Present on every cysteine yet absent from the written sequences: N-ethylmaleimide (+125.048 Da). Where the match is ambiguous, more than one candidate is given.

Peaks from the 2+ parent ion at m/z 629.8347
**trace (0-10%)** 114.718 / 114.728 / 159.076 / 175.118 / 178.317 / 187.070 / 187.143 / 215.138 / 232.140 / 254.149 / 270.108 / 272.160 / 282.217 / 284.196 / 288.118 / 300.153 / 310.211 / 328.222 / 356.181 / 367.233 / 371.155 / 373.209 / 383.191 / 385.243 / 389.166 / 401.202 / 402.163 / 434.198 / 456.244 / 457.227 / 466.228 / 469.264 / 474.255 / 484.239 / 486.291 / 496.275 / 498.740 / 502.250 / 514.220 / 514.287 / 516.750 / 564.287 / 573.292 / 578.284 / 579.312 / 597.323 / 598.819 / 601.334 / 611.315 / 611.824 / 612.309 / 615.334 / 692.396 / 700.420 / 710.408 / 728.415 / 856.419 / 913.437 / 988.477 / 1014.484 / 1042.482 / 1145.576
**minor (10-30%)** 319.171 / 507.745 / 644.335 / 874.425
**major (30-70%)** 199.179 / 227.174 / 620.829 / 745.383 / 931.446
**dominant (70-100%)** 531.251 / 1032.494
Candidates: {"LLTGETLPDSGR": "very high, 99%"}
PTMs: none; Error: -1.3 ppm; Precursor neutral mass: 1257.655 Da; Order taken from the database: none
What each peak is:
| m/z | ion |
|---|---|
| 159.076 | internal TG |
| 175.118 | y1 |
| 187.070 | internal GE |
| 187.143 | internal LT-CO |
| 199.179 | a2 |
| 215.138 | internal LT |
| 227.174 | b2 |
| 232.140 | y2 |
| 254.149 | internal LTG-H2O |
| 270.108 | internal TGE-H2O |
| 272.160 | internal LTG |
| 288.118 | internal TGE |
| 310.211 | b3-H2O |
| 319.171 | y3 |
| 328.222 | b3 |
| 367.233 | b4-H2O |
| 385.243 | b4 |
| 389.166 | internal TGET |
| 401.202 | internal LTGE |
| 434.198 | y4 |
| 466.228 | y9++ |
| 486.291 | a5 |
| 496.275 | b5-H2O |
| 507.745 | y10-H2O++ |
| 514.220 | y5-NH3 |
| 514.287 | b5 |
| 516.750 | y10++ |
| 531.251 | y5 |
| 564.287 | y11-H2O++ |
| 573.292 | y11++ |
| 597.323 | b6-H2O |
| 615.334 | b6 |
| 620.829 | precursor-H2O++ |
| 644.335 | y6 |
| 700.420 | a7 |
| 710.408 | b7-H2O |
| 728.415 | b7 |
| 745.383 | y7 |
| 856.419 | y8-H2O |
| 874.425 | y8 |
| 913.437 | y9-H2O |
| 931.446 | y9 |
| 1014.484 | y10-H2O |
| 1032.494 | y10 |
| 1145.576 | y11 |

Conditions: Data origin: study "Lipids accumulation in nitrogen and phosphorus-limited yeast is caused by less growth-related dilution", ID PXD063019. Species listed for the study: Yarrowia lipolytica and Rhodotorula toruloides. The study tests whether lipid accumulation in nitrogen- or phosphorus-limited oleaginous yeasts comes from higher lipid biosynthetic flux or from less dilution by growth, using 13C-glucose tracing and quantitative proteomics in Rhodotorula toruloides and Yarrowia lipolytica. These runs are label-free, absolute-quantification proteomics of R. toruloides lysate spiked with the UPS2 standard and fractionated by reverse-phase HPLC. Sample details: strain: IFO0880; material: cells; method: label-free data-dependent acquisition, Orbitrap Fusion Lumos. Protease used: trypsin. Precursor fragmentation: HCD.